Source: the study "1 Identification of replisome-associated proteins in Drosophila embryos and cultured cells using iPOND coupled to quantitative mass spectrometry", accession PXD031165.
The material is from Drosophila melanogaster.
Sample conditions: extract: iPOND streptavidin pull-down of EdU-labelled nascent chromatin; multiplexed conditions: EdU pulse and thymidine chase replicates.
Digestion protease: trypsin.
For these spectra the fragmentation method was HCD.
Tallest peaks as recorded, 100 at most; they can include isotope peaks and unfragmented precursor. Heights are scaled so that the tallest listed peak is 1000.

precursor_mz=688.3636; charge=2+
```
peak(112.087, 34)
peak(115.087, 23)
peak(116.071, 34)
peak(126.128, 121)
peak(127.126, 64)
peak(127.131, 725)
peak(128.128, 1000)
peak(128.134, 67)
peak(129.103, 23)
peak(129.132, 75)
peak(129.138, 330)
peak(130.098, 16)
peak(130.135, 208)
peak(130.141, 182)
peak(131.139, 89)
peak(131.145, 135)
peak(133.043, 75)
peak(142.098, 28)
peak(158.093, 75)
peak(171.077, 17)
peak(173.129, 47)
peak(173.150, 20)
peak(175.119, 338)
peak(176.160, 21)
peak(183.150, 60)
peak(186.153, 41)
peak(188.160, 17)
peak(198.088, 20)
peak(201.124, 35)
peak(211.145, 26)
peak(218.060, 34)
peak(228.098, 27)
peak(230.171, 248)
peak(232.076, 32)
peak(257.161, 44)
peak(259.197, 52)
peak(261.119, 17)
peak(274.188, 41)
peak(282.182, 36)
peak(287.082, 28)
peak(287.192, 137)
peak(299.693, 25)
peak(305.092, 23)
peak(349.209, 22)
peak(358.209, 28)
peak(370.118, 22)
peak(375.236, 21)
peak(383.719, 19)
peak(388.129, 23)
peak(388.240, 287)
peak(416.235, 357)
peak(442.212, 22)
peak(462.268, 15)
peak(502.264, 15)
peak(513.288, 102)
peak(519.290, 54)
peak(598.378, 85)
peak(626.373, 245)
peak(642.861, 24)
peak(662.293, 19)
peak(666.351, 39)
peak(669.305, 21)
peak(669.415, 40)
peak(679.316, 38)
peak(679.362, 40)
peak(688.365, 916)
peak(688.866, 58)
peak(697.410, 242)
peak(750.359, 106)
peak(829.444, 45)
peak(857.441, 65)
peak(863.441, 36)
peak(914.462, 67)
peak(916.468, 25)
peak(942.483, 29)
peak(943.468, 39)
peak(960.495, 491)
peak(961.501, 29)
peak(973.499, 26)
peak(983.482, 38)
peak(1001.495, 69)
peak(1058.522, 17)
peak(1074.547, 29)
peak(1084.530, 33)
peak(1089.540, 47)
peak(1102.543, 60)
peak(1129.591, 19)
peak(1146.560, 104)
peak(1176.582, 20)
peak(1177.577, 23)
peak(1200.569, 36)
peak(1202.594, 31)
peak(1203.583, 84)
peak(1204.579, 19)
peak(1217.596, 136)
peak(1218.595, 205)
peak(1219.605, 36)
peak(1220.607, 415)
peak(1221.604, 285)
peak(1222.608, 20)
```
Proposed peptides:
#1 [TMT6plex]-GEPIAC[Carbamidomethyl]GSTVR [0.99]
Modified residues: a TMT 6/10/11-plex tag on the N-terminus and carbamidomethylation on C6; Theoretical neutral mass: 1374.7128 Da; Explained intensity: 81%; Bond coverage: 10 of 10; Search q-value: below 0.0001; Protein match: GH21273p (BEST:LD29996, Q9VNA3); Residues: 86-96; Neutral mass: 1374.713 Da
Identified fragments: 112.087 immonium R-NH3 | 126.128 reporter ion | 127.126 reporter ion | 127.131 reporter ion | 128.128 reporter ion | 128.134 reporter ion | 129.132 reporter ion | 129.138 reporter ion | 130.135 reporter ion | 130.141 reporter ion | 131.139 reporter ion | 131.145 reporter ion | 133.043 immonium C(cam) | 158.093 y1-NH3 | 173.129 internal TV-CO | 175.119 y1 | 183.150 internal PI-CO | 201.124 internal TV | 211.145 internal PI | 218.060 internal C[Carbamidomethyl]G | 230.171 intact tag | 232.076 internal AC[Carbamidomethyl] | 257.161 y2-NH3 | 259.197 a1 | 274.188 y2 | 282.182 internal PIA | 287.082 internal C[Carbamidomethyl]GS-H2O | 287.192 b1 | 305.092 internal C[Carbamidomethyl]GS | 358.209 y3-NH3 | 375.236 y3 | 388.240 a2 | 416.235 b2 | 442.212 internal PIAC[Carbamidomethyl] | 462.268 y4 | 502.264 y5-NH3 | 513.288 b3 | 519.290 y5 | 598.378 a4 | 626.373 b4 | 662.293 y6-NH3 | 669.415 a5 | 679.316 y6 | 679.362 parent-H2O²⁺ | 688.365 parent²⁺ | 688.866 parent²⁺ iso1 | 697.410 b5 | 750.359 y7 | 829.444 a6 | 857.441 b6 | 863.441 y8 | 914.462 b7 | 942.483 y9-H2O | 943.468 y9-NH3 | 960.495 y9 | 961.501 y9 iso1 | 973.499 a8 | 983.482 b8-H2O | 1001.495 b8 | 1074.547 a9 | 1084.530 b9-H2O | 1089.540 y10 | 1102.543 b9